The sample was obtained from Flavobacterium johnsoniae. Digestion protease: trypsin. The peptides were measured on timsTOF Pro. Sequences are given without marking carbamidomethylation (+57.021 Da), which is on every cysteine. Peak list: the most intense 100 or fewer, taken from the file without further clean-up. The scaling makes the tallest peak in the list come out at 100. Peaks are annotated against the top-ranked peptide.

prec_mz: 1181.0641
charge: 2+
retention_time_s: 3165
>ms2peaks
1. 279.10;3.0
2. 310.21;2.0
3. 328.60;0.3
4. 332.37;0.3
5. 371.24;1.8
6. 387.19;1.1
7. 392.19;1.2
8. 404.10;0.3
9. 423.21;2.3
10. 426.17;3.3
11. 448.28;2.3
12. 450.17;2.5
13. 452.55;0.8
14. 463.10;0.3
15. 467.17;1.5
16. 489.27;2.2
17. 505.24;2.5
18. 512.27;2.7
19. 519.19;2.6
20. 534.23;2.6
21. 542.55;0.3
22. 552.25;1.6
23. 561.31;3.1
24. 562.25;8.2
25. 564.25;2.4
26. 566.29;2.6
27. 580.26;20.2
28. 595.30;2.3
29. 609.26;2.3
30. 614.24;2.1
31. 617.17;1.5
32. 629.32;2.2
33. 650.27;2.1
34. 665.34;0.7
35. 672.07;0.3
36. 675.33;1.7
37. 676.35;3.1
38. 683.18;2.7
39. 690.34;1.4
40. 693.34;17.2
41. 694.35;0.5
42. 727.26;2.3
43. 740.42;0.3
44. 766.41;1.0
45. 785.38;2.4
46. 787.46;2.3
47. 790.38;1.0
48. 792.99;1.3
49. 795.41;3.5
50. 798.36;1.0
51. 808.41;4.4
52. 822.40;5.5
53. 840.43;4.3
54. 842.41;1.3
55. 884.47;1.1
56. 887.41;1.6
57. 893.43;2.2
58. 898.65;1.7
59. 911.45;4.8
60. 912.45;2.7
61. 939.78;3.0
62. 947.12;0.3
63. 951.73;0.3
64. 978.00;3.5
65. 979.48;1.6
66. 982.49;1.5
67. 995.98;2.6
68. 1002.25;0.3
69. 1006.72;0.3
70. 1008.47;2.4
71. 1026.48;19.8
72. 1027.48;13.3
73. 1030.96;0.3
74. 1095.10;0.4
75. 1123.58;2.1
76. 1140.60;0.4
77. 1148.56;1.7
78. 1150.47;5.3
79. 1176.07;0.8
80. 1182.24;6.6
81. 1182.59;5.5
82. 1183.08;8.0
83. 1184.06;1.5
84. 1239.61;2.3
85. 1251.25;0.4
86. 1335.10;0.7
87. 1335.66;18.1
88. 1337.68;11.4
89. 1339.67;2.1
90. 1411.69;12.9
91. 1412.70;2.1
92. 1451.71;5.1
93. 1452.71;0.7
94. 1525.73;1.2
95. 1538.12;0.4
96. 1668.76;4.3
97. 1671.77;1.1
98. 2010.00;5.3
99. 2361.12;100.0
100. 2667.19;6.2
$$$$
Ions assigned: 467.17 -> b4; 562.25 -> b5-H2O; 580.26 -> b5; 665.34 -> a6; 675.33 -> b6-H2O; 693.34 -> b6; 694.35 -> b6 M+1; 790.38 -> y7-H2O; 822.40 -> b7-H2O; 893.43 -> b8-H2O; 911.45 -> b8; 912.45 -> b8 M+1; 1008.47 -> b9-H2O; 1026.48 -> b9; 1027.48 -> b9 M+1; 1335.66 -> y12; 1668.76 -> b15; 2010.00 -> y18; 2361.12 -> prec
Plausible peptides:
  TSYDIIFADPPYGLDQAAFEK - 90%
PTMs: none; Theoretical neutral mass: 2360.1212 Da; Mass error: -3.2 ppm; Matched intensity: 55%; Protein's organism: Flavobacterium johnsoniae